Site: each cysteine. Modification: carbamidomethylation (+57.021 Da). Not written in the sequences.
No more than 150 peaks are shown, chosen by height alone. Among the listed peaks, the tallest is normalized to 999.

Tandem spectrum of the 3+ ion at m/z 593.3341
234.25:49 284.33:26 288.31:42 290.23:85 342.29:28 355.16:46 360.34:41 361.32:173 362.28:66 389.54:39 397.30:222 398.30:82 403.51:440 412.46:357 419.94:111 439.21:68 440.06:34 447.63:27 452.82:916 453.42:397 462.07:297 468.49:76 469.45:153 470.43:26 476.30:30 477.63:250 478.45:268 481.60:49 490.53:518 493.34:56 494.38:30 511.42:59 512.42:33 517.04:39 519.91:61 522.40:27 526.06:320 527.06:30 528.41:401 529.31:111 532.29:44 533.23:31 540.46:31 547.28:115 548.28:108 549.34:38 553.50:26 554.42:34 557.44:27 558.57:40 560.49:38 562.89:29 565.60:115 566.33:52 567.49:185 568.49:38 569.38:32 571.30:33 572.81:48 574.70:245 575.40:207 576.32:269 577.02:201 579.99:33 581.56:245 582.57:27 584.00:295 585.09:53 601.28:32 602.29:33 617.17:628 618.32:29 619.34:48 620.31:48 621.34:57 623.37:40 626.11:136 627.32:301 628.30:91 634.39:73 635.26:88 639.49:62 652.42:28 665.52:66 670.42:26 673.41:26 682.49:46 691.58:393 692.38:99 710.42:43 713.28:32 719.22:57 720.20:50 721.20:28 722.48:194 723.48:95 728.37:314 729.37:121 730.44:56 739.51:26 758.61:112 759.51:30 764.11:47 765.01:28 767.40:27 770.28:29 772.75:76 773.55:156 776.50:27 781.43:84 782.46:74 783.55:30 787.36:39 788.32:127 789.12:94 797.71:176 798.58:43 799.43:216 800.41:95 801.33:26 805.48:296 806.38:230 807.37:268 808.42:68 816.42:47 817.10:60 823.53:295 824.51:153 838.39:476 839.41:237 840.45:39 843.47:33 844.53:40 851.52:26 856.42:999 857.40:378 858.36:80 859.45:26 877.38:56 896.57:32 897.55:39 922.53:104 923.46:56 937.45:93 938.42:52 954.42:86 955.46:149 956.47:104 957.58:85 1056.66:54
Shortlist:
  ALVKPNVTVGATVMYSK, very high
Modified residues: none
Formula: C80H136N20O23S
Calculated mass: 1776.9808 Da
Share of listed intensity explained: 51%
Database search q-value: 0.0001
Protein match: 20 kDa chaperonin, chloroplastic (CHLRE_08g358562v5, A0A2K3DG79)
Taxon: Chlamydomonas reinhardtii
Precursor neutral mass: 1776.980 Da
Residues the ladder does not order: A1-L2, V3-P5, S16-K17
Labelled peaks:
ion	m/z
y2	234.25
y3	397.30
y3 isotope	398.30
b8-H2O++	403.51
b8++	412.46
b9-H2O++	452.82
b9++	462.07
y9++	478.45
b10++	490.53
b11++	526.06
y4	528.41
y4 isotope	529.31
b12-H2O++	567.49
b12++	576.32
b6	623.37
b13++	626.11
y5	627.32
y5 isotope	628.30
y12++	635.26
b14++	691.58
y6-H2O	710.42
b7	722.48
b7 isotope	723.48
y6	728.37
y6 isotope	729.37
y7-H2O	781.43
y15++	797.71
y7	799.43
y7 isotope	800.41
b8-H2O	805.48
b8	823.53
b8 isotope	824.51
y8	856.42
y8 isotope	857.40
b9	922.53
b9 isotope	923.46
y9	955.46
y9 isotope	956.47

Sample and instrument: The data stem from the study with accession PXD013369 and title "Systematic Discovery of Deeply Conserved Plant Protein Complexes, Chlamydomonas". organism=Chlamydomonas reinhardtii. Recorded for this sample: run type: fraction series; material: whole cells; fraction: 50. The digesting enzyme was trypsin. Fragmentation | CID. Fragments were measured at unit resolution, so match them within 0.5 m/z.